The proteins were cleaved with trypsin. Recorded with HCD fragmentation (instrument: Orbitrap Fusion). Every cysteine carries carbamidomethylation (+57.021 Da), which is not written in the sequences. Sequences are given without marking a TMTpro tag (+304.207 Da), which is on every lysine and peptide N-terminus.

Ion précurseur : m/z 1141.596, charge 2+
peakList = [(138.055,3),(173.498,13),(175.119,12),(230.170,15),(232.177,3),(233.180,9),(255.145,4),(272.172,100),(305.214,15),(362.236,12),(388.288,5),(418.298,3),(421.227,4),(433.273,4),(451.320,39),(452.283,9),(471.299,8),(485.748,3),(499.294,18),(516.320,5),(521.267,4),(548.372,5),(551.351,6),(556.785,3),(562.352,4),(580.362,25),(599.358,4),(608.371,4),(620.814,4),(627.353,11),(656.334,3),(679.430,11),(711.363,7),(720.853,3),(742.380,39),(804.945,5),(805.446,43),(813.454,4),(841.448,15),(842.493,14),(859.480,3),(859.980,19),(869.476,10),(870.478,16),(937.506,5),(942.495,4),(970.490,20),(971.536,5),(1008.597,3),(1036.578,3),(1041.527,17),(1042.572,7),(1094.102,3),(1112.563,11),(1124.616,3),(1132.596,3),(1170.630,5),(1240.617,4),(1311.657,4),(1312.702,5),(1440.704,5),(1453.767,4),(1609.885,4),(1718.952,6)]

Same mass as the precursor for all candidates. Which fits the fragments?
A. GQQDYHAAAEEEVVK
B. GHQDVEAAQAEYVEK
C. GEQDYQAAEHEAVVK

It's B: GHQDVEAAQAEYVEK. Matched fragment ions of the b and y series: 3 for A, 24 for B and 2 for C.

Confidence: 0.99
Identified fragments:
mz,ion
305.214,intact tag
362.236,b1
451.320,y1
471.299,a2
499.294,b2
521.267,b7++
556.785,b8++
562.352,y2-H2O
580.362,y2
599.358,a3
620.814,b9++
627.353,b3
656.334,b10++
679.430,y3
720.853,b11++
742.380,b4
813.454,a5
841.448,b5
842.493,y4
942.495,a6
970.490,b6
971.536,y5
1041.527,b7
1042.572,y6
1112.563,b8
1132.596,p-H2O++
1170.630,y7
1240.617,b9
1311.657,b10
1312.702,y9
1440.704,b11